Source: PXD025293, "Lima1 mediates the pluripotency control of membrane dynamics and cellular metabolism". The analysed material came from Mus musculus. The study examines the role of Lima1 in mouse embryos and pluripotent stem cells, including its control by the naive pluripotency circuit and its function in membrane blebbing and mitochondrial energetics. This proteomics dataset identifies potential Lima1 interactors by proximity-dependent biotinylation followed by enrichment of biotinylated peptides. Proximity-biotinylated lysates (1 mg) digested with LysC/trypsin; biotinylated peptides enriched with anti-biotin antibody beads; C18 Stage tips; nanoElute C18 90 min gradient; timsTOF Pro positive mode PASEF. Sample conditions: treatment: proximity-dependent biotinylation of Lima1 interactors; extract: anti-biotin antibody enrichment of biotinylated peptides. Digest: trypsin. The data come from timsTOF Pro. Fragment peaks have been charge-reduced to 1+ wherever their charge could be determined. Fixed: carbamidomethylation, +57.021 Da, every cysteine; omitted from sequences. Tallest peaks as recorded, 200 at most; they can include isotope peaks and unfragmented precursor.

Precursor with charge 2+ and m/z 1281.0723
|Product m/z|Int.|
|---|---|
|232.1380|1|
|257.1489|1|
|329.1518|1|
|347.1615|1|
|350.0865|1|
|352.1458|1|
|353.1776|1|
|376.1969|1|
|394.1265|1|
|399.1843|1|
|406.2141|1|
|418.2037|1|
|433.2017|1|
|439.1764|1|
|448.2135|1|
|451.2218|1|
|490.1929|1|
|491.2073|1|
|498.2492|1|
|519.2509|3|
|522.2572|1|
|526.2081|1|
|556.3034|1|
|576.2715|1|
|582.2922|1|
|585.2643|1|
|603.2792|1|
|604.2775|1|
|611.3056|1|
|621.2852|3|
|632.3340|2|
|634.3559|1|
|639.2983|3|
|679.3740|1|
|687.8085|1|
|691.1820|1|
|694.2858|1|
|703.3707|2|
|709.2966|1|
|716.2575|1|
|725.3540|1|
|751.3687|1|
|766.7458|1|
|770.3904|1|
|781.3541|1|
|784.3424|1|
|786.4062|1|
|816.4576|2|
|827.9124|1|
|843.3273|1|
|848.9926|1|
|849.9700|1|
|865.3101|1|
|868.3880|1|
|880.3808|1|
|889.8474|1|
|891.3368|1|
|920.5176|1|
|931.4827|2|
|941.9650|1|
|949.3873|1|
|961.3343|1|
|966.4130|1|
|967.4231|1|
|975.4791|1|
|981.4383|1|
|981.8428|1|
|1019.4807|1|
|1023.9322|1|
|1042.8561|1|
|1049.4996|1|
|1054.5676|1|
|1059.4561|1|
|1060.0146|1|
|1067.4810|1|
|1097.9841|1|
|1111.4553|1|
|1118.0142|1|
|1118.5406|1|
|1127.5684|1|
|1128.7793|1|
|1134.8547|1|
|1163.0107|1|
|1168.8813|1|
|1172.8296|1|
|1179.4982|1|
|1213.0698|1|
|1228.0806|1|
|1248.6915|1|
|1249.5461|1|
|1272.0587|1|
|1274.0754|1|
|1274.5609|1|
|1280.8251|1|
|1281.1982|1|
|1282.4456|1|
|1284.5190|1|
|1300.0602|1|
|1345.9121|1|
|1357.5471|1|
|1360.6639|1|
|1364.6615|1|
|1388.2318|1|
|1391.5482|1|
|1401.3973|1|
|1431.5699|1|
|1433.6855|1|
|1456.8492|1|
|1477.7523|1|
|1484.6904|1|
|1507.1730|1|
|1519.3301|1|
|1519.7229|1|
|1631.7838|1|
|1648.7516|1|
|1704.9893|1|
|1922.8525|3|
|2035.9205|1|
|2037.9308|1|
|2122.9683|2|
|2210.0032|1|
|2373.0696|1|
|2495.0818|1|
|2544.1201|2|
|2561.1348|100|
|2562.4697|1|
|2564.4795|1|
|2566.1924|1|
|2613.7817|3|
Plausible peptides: {"STYSSLPDDYNCQVDLALTADGR": "90%"}
Modifications: only the fixed ones | Precursor error: -3.4 ppm | Neutral mass: 2560.130 Da | Order not shown by the fragments: S1-T2, P7-D9, Y10-V14, A20-D21, G22-R23
Fragment annotation: y2 = 232.1380; b3 = 352.1458; y4 = 418.2037; y5 = 519.2509; b5 = 526.2081; a6 = 611.3056; b6-18 = 621.2852; y6 = 632.3340; b6 = 639.2983; y7 = 703.3707; y8 = 816.4576; y9 = 931.4827; b9 = 966.4130; b10-18 = 1111.4553; parent-18^2+ = 1272.0587; y17 = 1922.8525; y18 = 2035.9205; y19 = 2122.9683; y20 = 2210.0032; y21 = 2373.0696; parent = 2561.1348